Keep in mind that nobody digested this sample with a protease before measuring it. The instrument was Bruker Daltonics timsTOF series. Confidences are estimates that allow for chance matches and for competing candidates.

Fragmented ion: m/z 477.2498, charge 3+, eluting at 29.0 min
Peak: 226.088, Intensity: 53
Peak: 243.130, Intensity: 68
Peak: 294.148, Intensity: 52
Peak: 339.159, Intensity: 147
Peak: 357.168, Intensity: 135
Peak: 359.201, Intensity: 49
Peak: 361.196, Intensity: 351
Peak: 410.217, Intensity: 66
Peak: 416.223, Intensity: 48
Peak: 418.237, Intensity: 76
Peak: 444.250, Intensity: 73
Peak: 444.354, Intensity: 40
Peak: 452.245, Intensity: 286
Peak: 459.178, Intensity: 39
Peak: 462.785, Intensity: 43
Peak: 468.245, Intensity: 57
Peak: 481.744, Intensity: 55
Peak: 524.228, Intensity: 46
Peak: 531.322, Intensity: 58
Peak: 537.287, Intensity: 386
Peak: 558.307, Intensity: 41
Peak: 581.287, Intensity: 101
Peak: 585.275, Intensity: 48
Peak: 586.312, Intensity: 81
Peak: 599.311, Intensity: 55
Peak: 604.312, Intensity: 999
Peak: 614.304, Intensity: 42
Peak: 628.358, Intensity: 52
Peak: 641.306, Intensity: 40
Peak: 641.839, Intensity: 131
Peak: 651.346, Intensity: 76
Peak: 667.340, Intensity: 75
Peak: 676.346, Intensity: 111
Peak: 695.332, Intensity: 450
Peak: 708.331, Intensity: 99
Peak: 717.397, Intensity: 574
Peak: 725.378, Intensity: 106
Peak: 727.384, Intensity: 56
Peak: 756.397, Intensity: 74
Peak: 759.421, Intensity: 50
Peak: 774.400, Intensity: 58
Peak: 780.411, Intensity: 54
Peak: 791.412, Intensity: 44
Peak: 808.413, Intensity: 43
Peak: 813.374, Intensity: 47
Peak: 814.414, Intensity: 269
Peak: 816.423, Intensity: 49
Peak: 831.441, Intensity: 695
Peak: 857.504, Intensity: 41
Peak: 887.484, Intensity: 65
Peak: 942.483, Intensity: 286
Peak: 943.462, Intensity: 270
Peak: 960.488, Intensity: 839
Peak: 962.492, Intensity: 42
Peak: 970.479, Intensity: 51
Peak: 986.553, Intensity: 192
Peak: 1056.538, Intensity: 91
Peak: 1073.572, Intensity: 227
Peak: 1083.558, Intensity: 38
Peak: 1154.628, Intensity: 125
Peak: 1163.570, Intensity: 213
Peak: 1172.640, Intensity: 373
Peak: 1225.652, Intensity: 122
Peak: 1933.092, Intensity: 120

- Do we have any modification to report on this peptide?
  The answer is no.

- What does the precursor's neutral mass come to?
  M = (m/z − 1.00728) × 3 = 1428.728 Da.

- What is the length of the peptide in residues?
  Residue count: 11.

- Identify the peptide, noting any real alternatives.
  QEVLENLKDRW
Probability correct: 99%
Competing matches: -

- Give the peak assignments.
  243.130: int(LE); 294.148: y4-NH3++; 339.159: b3-H2O+; 357.168: b3+; 359.201: y5++; 361.196: y2+; 416.223: y6++; 452.245: b4-H2O+; 537.287: y8++; 581.287: b5-H2O+; 586.312: y4-H2O+; 599.311: b5+; 604.312: y4+; 651.346: y10++; 695.332: b6-H2O+; 717.397: y5+; 808.413: b7-H2O+; 814.414: y6-NH3+; 831.441: y6+; 942.483: y7-H2O+; 943.462: y7-NH3+; 960.488: y7+; 1056.538: y8-NH3+; 1073.572: y8+; 1154.628: y9-H2O+; 1172.640: y9+; 1225.652: b10+

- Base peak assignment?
  The signal at m/z 604.312 is annotated y4+: the last 4 residues (KDRW), charge 1+.

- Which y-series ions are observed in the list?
  y2, y4, y5, y6, y7, y8, y9 and y10.

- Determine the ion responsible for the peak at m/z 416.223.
  The ion at m/z 416.223 is y6++, corresponding to the last 6 residues (NLKDRW), charge 2+.

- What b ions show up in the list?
  b3, b5 and b10.